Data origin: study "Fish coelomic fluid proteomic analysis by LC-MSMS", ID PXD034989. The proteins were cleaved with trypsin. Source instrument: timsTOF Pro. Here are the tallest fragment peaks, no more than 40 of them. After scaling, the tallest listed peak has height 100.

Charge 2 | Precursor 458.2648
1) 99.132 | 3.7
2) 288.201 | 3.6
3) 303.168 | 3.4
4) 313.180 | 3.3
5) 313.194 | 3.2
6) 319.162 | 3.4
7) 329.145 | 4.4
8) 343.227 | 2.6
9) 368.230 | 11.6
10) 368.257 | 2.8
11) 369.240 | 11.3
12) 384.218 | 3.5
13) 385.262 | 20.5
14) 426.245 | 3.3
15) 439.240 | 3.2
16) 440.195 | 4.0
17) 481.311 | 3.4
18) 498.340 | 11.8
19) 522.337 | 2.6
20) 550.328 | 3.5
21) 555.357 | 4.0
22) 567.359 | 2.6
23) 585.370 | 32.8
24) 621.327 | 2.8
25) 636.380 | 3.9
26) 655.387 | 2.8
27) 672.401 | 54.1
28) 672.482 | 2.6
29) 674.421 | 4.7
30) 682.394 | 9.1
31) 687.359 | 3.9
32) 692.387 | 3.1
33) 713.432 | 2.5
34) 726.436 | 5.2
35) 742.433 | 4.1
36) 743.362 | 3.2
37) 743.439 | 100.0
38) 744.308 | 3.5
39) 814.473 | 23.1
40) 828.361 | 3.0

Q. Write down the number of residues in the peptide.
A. The peptide has 9 residues.

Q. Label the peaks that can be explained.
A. 288.20 y2 +LR, 498.34 y4 +LP, 585.37 y5 +S, 672.40 y6 +S, 743.44 y7 +A, 814.47 y8 +A, 368.23 y3-NH3, 481.31 y4-NH3, 567.36 y5-H2O

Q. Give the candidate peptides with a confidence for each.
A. TAASSLPLR
Probability correct: 0.99
Not ruled out: none found

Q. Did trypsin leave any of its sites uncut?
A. The peptide contains none.